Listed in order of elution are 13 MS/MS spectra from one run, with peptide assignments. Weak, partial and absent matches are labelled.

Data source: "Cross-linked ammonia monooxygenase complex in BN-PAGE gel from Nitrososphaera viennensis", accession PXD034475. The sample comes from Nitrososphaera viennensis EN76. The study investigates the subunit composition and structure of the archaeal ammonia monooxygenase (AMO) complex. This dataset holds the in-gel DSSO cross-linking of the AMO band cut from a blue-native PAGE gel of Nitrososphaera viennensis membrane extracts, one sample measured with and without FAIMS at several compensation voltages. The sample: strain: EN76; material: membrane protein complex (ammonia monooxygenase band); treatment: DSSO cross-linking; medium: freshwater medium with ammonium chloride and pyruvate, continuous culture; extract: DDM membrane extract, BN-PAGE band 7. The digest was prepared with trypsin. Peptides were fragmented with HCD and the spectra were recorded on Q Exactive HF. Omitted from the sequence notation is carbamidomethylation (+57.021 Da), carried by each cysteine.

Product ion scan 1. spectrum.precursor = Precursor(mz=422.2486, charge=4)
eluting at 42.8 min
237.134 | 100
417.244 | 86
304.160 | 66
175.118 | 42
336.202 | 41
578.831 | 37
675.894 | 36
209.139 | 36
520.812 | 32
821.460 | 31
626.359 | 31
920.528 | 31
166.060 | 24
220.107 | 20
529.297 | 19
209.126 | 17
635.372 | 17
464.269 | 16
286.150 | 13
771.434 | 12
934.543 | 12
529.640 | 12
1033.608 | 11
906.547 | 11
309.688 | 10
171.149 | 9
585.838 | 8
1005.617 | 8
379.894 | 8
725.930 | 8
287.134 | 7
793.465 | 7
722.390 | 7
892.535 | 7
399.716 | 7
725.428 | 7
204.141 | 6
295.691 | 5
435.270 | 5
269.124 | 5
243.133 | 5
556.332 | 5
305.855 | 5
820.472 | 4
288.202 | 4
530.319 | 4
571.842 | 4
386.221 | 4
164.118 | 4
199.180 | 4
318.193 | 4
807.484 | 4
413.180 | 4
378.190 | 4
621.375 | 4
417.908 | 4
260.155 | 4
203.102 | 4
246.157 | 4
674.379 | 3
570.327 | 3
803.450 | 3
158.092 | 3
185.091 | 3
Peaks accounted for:
  158.09 y1-17
  175.12 y1
  185.09 internal PS
  209.13 y3(2+)
  209.14 a2
  237.13 b2
  243.13 internal IE
  286.15 y2-18
  287.13 y2-17
  304.16 y2
  305.86 b9(3+)
  318.19 b3-18
  336.20 b3
  386.22 y7(2+)
  417.24 y3
  417.91 y12(3+)
  435.27 b4
  464.27 y8(2+)
  520.81 y9(2+)
  529.64 y15(3+)
  556.33 y10(2+)
  570.33 y5-17
  578.83 b12(2+)
  626.36 y12(2+)
  635.37 b13(2+)
  674.38 y6
  675.89 y13(2+)
  725.43 y14(2+)
  725.93 y14(2+) M+1
  771.43 y7
Candidates, best first:
* VHVVGT[Dehydrated]AIRPSGLIER | fairly confident, 90%
Monoisotopic mass: 1684.9737 Da
Source protein: Uncharacterized protein (NVIE_029940, A0A060HV30)
Residues: 44-59

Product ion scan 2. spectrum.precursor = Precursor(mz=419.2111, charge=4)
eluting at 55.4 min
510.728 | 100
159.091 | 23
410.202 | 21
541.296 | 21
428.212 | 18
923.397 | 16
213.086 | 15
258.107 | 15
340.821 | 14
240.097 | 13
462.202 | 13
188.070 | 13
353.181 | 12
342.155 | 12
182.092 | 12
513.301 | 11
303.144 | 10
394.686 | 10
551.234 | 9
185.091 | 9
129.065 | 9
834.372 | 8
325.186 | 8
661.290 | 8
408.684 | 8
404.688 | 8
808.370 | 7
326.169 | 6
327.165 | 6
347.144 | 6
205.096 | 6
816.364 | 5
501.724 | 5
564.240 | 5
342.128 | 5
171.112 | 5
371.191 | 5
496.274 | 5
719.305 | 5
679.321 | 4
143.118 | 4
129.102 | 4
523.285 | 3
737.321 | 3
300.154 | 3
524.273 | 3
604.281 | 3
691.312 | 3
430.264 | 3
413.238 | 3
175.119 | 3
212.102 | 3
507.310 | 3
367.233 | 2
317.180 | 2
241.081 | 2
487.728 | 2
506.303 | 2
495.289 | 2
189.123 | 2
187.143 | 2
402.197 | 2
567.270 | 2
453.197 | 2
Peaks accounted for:
  143.12 internal IG-28
  159.09 immonium W
  171.11 internal IG
  185.09 internal PD-28
  205.10 y1
  213.09 internal PD
  240.10 b2-18
  241.08 b2-17
  258.11 b2
  326.17 internal IPD
  340.82 y7(3+)
  342.13 internal PDE
  342.16 y2
  353.18 b3-18
  371.19 b3
  404.69 y5(2+)
  410.20 b4-18
  428.21 b4
  453.20 y6-18(2+)
  462.20 y6(2+)
  501.72 y7-18(2+)
  510.73 y7(2+)
  513.30 a5
  523.29 b5-18
  524.27 b5-17
  541.30 b5
  567.27 y8(2+)
  604.28 internal EK[Lactyl]HH
  808.37 y5
  816.36 internal PDEK[Lactyl]HH
  923.40 y6
Candidates, best first:
* EQIGLIPDEK[Lactyl]HHW | tentative, 45%

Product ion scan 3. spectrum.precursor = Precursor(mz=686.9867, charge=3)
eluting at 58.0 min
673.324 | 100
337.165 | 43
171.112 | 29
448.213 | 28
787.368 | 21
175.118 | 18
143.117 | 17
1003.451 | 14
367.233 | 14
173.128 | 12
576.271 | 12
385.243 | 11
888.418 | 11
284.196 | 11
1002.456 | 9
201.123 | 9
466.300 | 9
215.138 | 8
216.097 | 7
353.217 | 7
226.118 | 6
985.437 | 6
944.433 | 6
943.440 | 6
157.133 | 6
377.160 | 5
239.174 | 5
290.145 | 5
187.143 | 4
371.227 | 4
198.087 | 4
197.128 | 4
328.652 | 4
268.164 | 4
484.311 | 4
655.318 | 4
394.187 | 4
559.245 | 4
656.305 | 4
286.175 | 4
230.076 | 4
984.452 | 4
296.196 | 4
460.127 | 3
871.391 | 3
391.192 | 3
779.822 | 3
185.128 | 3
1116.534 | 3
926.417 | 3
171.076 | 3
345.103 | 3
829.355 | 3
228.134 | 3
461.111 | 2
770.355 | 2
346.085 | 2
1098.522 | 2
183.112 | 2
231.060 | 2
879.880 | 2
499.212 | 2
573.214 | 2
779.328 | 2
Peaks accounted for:
  143.12 a2
  157.13 internal AI-28
  171.11 b2
  173.13 internal TV-28
  175.12 y1
  183.11 internal TV-18
  185.13 internal AI
  187.14 internal IT-28
  197.13 internal IT-18
  201.12 internal TV
  215.14 internal IT
  216.10 y4-17(2+)
  226.12 internal PQ
  228.13 internal LN
  231.06 internal N[Deamidated]D
  268.16 internal AIT-18
  284.20 b3
  286.18 internal AIT
  290.15 y2
  328.65 y6-17(2+)
  337.17 y6(2+)
  346.09 internal N[Deamidated]DN[Deamidated]
  367.23 b4-18
  385.24 b4
  391.19 y3
  394.19 y7(2+)
  448.21 y4
  461.11 internal N[Deamidated]DN[Deamidated]D
  466.30 b5-18
  484.31 b5
  499.21 internal PQGTD
  559.25 y5-17
  576.27 y5
  655.32 y6-18
  673.32 y6
  779.33 y14-18(2+)
  787.37 y7
  829.36 y15-17(2+)
  871.39 y8-17
  888.42 y8
  984.45 y9-18
  985.44 y9-17
  1002.46 y9
  1098.52 y10-17
Candidates, best first:
* VAITVN[Deamidated]DN[Deamidated]DLNTNPQGTDR | tentative, 40%
* VAITVN[Deamidated]DNDLN[Deamidated]TNPQGTDR | doubtful, 30%
* VAITVNDN[Deamidated]DLN[Deamidated]TNPQGTDR | doubtful, 25%
The site of the modification is ambiguous.
Source protein: Uncharacterized protein (NVIE_016740, A0A060HS03)
Residues: 849-867

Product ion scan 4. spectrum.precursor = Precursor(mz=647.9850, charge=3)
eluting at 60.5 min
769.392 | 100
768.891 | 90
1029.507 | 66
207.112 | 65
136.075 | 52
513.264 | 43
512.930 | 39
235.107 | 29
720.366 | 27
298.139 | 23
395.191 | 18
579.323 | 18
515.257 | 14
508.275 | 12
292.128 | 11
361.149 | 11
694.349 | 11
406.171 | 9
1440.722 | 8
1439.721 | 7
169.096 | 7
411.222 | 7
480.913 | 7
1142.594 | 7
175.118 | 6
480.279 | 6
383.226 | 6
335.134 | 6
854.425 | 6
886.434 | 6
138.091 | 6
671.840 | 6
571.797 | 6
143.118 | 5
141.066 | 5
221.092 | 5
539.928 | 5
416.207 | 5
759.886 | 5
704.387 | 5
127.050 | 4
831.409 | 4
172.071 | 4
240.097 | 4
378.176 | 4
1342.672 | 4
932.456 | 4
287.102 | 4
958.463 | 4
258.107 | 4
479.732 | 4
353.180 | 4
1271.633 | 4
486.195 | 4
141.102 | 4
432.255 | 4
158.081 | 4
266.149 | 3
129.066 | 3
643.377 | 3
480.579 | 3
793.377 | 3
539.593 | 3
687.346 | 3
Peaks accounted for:
  136.08 immonium Y
  141.10 internal PA-28
  169.10 internal PA
  172.07 internal GN
  175.12 y1
  207.11 a2
  221.09 internal YG
  235.11 b2
  266.15 internal PPA
  292.13 b3
  298.14 internal PAE
  335.13 internal YGN
  378.18 a4
  395.19 internal PPAE
  406.17 b4
  411.22 internal PAEI
  416.21 y7(2+)
  432.26 y4
  486.20 b5-17
  508.28 internal PPAEI
  515.26 y9(2+)
  571.80 y10(2+)
  579.32 y5
  671.84 y12(2+)
  694.35 y6
  720.37 y13(2+)
  759.89 y14-18(2+)
  768.89 y14(2+)
  769.39 y14(2+) M+1
  831.41 y7
  854.43 y16(2+)
  932.46 y8
  1029.51 y9
  1142.59 y10
  1271.63 y11
  1342.67 y12
  1439.72 y13
  1440.72 y13 M+1
Candidates, best first:
* AYGNPPAEIPTHDFGSLR | confident, 99%
Monoisotopic mass: 1940.9381 Da
Source protein: Uncharacterized protein (NVIE_013950, A0A060HK17)
Residues: 173-190

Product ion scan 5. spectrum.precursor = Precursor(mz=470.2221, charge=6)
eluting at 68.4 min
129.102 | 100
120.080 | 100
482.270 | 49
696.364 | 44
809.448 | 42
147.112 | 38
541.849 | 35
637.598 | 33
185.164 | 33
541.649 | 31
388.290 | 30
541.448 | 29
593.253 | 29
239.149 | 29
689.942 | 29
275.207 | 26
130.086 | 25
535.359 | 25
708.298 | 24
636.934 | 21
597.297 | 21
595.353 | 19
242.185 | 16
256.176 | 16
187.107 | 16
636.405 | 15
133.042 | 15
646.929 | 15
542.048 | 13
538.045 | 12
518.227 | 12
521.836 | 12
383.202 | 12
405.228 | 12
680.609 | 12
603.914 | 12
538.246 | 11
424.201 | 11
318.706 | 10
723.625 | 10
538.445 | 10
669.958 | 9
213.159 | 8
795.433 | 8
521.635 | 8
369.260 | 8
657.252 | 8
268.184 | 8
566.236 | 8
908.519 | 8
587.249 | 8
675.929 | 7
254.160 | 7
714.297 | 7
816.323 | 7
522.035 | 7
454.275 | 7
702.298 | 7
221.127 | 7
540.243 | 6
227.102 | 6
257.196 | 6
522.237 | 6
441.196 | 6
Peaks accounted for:
  120.08 immonium F
  129.10 y1-18
  130.09 y1-17
  133.04 immonium C(cam)
  147.11 y1
  185.16 a2
  213.16 b2
  227.10 internal PE
  242.19 internal LK
  254.16 internal RP
  256.18 internal VR
  257.20 y2-18
  268.18 y4(2+)
  275.21 y2
  318.71 y5(2+)
  369.26 b3
  383.20 internal RPE
  388.29 y3
  405.23 b7(2+)
  441.20 internal PEVD
  482.27 internal VRPE
  535.36 y4
  593.25 y14(3+)
  595.35 b5
  636.41 y5
  636.93 y15(3+)
  669.96 y16(3+)
  708.30 y17(3+)
  809.45 b7
  908.52 b8
Candidates, best first:
* LVRPEVDVMCTAFHDNEETFLKK with a calcium ion in place of two protons (+37.947 Da); the site is not settled | fairly confident, 90%
Source protein: Albumin (ALB, P02768)
Residues: 139-161

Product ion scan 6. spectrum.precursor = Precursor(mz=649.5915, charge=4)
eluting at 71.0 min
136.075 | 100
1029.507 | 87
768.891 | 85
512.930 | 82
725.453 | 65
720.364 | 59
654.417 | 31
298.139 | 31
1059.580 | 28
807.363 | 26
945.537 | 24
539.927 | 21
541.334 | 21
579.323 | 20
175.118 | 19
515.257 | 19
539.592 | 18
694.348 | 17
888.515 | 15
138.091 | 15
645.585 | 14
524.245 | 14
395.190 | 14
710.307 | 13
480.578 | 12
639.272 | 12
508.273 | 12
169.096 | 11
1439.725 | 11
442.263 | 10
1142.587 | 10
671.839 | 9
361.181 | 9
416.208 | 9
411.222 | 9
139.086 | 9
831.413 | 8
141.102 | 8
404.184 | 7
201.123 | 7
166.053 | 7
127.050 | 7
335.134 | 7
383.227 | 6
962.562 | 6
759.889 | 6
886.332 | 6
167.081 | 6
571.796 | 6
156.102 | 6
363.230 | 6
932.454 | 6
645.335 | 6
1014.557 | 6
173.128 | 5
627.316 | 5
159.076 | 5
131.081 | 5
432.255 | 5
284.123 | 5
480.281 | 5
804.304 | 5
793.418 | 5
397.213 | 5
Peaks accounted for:
  136.08 immonium Y
  141.10 internal PA-28
  169.10 internal PA
  173.13 a1
  175.12 y1
  201.12 internal SL
  298.14 internal PAE
  335.13 internal YGN
  363.23 b6(2+)
  395.19 internal PPAE
  411.22 internal PAEI
  416.21 y7(2+)
  432.26 y4
  442.26 b3
  480.58 y13(3+)
  508.27 internal PPAEI
  512.93 y14(3+)
  515.26 y9(2+)
  541.33 b4
  571.80 y10(2+)
  579.32 y5
  627.32 y11-18(2+)
  645.34 precursor-17(4+)
  645.59 precursor-17(4+) M+1
  654.42 b5
  671.84 y12(2+)
  694.35 y6
  720.36 y13(2+)
  725.45 b6
  759.89 y14-18(2+)
  768.89 y14(2+)
  831.41 y7
  888.52 b7
  932.45 y8
  945.54 b8
  1029.51 y9
  1059.58 b9
  1142.59 y10
  1439.73 y13
Candidates, best first:
* K[Lactyl]QIVLAYGNPPAEIPTHDFGSLR | tentative, 45%

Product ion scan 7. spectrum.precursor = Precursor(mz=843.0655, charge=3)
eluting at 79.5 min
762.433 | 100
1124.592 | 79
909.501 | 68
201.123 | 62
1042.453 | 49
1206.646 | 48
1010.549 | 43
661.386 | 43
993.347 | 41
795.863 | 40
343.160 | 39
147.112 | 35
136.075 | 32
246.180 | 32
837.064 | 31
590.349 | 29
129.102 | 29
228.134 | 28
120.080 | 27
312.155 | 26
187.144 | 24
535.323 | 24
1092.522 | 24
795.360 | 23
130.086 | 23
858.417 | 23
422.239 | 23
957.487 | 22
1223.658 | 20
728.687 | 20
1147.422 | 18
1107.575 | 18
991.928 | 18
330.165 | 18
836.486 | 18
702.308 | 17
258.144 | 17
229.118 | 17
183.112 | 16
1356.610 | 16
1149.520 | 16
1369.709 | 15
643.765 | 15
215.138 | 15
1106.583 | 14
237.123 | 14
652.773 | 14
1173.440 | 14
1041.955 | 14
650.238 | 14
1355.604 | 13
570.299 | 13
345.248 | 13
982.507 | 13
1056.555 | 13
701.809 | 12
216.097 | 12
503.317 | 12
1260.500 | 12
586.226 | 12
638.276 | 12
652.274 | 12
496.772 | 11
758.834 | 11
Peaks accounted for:
  120.08 immonium F
  129.10 y1-18
  130.09 y1-17
  147.11 y1
  187.14 internal TL-28
  215.14 internal TL
  216.10 internal NT
  228.13 b2
  246.18 y2
  258.14 internal SAV
  343.16 b3
  345.25 y3
  496.77 y10-18(2+)
  503.32 y5
  590.35 y6
  650.24 b6
  661.39 y7
  762.43 y8
  837.06 precursor-18(3+)
  909.50 y9
  993.35 b9
  1010.55 y10
  1106.58 y11-18
  1107.58 y11-17
  1124.59 y11
  1173.44 b11-18
  1223.66 y12
Candidates, best first:
* INDPDANNDPTLVNTFTASSAVVK with an aluminium ion in place of three protons (+23.958 Da); the site is not settled | fairly confident, 90%
Source protein: Uncharacterized protein (NVIE_016740, A0A060HS03)
Residues: 212-235

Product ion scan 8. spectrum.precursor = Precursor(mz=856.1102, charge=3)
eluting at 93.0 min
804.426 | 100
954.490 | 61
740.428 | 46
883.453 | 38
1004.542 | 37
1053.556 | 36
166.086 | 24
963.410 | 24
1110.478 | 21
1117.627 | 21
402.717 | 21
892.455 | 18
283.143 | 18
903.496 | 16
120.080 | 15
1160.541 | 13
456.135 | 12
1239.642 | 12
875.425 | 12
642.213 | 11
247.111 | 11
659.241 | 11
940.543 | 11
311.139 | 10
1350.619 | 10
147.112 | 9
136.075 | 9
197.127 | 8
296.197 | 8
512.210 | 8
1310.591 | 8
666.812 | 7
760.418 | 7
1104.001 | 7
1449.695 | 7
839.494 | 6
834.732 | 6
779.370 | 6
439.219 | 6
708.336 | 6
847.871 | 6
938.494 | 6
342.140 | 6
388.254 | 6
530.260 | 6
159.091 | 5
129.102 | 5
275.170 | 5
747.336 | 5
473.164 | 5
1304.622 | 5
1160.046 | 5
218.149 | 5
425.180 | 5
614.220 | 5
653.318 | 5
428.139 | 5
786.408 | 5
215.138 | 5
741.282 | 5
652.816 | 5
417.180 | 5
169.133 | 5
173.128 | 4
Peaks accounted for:
  120.08 immonium F
  129.10 y1-18
  136.08 immonium Y
  147.11 y1
  169.13 internal PV-28
  197.13 internal PV
  215.14 internal LT
  218.15 y2
  275.17 y3
  283.14 a2
  311.14 b2
  388.25 y4
  402.72 y8(2+)
  417.18 internal PM[Oxidation]TA
  425.18 b3
  512.21 b4
  530.26 internal PM[Oxidation]TAL
  708.34 b6
  740.43 y8-64
  779.37 b7
  786.41 y8-18
  804.43 y8
  839.49 y9-64
  875.43 b8-17
  892.46 b8
  903.50 y9
  940.54 y10-64
  1004.54 y10
  1117.63 y11
  1350.62 b14
  1449.70 b15
Candidates, best first:
* FYNSPVALGSGAS[Formyl]AVLTVPM[Oxidation]TALGAK | tentative, 40%
* FYNSPVALGS[Formyl]GASAVLTVPM[Oxidation]TALGAK | tentative, 40%
The site of the modification is ambiguous.
Source protein: Ammonia-monooxygenase subunit A (amoA, F4N9Y5)
Residues: 175-200

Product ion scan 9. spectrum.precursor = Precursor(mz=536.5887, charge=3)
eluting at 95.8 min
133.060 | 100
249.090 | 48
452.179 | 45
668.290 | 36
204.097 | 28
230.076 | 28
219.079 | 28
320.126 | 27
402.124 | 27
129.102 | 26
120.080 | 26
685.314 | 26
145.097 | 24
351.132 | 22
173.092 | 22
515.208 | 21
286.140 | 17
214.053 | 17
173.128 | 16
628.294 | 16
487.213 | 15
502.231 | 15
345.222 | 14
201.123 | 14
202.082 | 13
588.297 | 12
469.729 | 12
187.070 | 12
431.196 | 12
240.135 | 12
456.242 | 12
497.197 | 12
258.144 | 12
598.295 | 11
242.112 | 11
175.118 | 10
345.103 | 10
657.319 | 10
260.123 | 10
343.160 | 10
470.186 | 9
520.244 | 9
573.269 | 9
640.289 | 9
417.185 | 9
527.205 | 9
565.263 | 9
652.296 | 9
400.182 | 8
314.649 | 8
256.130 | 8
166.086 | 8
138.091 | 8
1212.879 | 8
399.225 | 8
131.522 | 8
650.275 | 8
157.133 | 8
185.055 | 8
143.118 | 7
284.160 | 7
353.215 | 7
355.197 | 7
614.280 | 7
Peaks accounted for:
  133.06 y1
  145.10 internal TA-28
  173.09 internal TA
  173.13 internal VT-28
  187.07 y2-17
  201.12 internal VT
  202.08 a2
  204.10 y2
  219.08 internal M[Oxidation]A
  230.08 b2
  240.14 internal GVT-18
  242.11 internal TAS-18
  249.09 internal TM[Oxidation]
  258.14 internal GVT
  260.12 internal TAS
  286.14 internal DGL
  320.13 internal TM[Oxidation]A
  345.10 b3
  351.13 y3
  399.23 internal DGLL
  402.12 b4
  452.18 y4
  487.21 a5
  497.20 b5-18
  515.21 b5
  565.26 y5
  588.30 y6-64
  628.29 b6
  652.30 y6
  657.32 a7
  668.29 b7-17
  685.31 b7
Candidates, best first:
* NDDGLLGVTASITM[Oxidation]AN | confident, 99%
Monoisotopic mass: 1606.7509 Da
Source protein: Uncharacterized protein (NVIE_016740, A0A060HS03)
Residues: 328-343

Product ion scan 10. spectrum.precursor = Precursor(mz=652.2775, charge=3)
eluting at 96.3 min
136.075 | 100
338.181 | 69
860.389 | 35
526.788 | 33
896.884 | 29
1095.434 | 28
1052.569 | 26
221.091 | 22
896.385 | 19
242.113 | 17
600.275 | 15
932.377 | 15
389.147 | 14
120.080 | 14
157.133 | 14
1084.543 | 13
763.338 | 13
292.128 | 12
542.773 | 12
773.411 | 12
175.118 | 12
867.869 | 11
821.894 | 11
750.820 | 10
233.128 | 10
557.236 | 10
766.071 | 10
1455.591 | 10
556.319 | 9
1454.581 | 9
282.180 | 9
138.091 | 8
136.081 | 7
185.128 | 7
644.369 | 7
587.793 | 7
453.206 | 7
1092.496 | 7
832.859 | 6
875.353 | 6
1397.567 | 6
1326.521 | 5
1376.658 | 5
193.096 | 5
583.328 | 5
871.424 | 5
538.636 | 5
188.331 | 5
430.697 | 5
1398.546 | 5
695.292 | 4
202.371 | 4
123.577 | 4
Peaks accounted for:
  120.08 immonium F
  136.08 immonium Y
  175.12 y1
  193.10 a2
  221.09 b2
  292.13 b3
  338.18 y2
  430.70 y6(2+)
  453.21 y3
  600.28 y4
  750.82 y11(2+)
  763.34 y5
  860.39 y6
  867.87 y13(2+)
  896.39 y14(2+)
  896.88 y14(2+) M+1
  1095.43 b9
Candidates, best first:
* YGAYLNEFDPYFDYR and a sodium ion in place of a proton (+21.982 Da), position not fixed by the fragments | fairly confident, 90%
Source protein: dolichyl-phosphooligosaccharide-protein glycotransferase (NVIE_025270, A0A060HUN4)
Residues: 44-58

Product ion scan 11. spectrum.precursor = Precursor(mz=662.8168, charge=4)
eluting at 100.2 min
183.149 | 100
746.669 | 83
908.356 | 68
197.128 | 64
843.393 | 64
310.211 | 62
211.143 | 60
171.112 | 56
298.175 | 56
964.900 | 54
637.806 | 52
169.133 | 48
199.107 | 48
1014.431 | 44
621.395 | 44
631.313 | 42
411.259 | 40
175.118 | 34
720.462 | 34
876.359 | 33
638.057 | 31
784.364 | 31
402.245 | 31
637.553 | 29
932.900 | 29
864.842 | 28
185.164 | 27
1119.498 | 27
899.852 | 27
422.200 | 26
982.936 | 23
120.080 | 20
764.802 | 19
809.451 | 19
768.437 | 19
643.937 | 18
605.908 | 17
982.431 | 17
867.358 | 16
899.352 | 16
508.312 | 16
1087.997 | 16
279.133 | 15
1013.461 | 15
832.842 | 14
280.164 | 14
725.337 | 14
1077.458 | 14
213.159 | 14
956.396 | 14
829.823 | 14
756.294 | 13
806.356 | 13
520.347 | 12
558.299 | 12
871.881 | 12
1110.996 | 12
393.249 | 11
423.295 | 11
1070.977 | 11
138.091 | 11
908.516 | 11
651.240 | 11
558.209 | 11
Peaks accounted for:
  169.13 internal PV-28
  171.11 a2
  175.12 y1
  183.15 internal LP-28
  185.16 internal VL-28
  197.13 internal PV
  199.11 b2
  211.14 internal LP
  213.16 internal VL
  280.16 b3-18
  298.18 b3
  310.21 internal PVL
  393.25 b4-18
  402.25 y3
  411.26 b4
  422.20 y7(2+)
  423.30 internal VLPI
  508.31 b5
  520.35 internal PVLPI
  621.40 b6
  631.31 y5
  637.55 y23(4+)
  637.81 y23(4+) M+1
  638.06 y23(4+) M+2
  651.24 y11(2+)
  720.46 b7
  756.29 y13-17(2+)
  764.80 y13(2+)
  832.84 y15-64(2+)
  843.39 y7
  864.84 y15(2+)
  876.36 y16-64(2+)
  899.35 y16-18(2+)
  899.85 y16-17(2+)
  908.36 y16(2+)
  932.90 y17-64(2+)
  964.90 y17(2+)
  982.43 y18-64(2+)
  982.94 y18-64(2+) M+1
  1013.46 y9-64
  1014.43 y18(2+)
  1070.98 y19(2+)
  1077.46 y9
  1111.00 y20-17(2+)
  1119.50 y20(2+)
Candidates, best first:
* TPVLPIVLSAENLADSM[Oxidation]PDNDNIR with a calcium ion in place of two protons (+37.947 Da) (unlocalised) | fairly confident, 90%
Source protein: histidine kinase (NVIE_001040, A0A060HFY7)
Residues: 384-407

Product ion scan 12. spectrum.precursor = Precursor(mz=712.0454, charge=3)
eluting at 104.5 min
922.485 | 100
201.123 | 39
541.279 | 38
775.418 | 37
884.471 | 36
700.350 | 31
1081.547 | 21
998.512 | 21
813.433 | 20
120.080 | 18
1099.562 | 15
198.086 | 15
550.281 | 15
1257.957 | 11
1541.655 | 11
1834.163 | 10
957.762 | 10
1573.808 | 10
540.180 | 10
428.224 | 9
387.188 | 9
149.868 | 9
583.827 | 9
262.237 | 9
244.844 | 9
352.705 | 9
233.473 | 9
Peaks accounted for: -
Candidates, best first: unassigned

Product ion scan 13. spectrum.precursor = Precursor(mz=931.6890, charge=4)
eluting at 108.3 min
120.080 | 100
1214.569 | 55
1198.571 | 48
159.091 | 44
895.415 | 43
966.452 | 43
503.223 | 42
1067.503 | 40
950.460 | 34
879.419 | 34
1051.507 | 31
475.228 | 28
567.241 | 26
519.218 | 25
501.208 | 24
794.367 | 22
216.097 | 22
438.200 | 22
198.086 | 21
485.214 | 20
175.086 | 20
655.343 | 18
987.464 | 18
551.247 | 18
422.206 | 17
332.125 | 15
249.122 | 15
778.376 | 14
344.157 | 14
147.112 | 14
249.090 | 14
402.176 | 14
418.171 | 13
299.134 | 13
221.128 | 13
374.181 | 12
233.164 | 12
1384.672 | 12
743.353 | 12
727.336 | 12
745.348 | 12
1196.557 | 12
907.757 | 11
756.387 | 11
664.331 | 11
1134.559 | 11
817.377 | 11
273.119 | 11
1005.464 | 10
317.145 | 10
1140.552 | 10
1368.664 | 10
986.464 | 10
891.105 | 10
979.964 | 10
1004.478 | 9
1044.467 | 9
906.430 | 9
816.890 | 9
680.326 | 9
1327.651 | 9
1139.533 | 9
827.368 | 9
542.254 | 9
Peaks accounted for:
  120.08 immonium F
  147.11 y1
  159.09 immonium W
  198.09 b3-18
  216.10 b3
  221.13 internal TF-28
  249.09 internal TM[Oxidation]
  249.12 internal TF
  273.12 internal TGN
  344.16 internal TGNA
  374.18 a4
  402.18 b4
  438.20 y3
  475.23 a5
  485.21 b5-18
  503.22 b5
  542.25 internal PTTGNA
  567.24 y4
  664.33 y11(2+)
  680.33 y5
  794.37 y6
  895.42 y7
  906.43 y17-17(2+)
  966.45 y8
  1044.47 b11
  1067.50 y9
  1139.53 b12-18
  1196.56 y10-18
  1214.57 y10
  1327.65 y11
  1384.67 y12
Candidates, best first:
* GSAWTPTTGNAITM[Oxidation]TFIETGANTGIFTATNIEM[Dioxidation]QK | tentative, 40%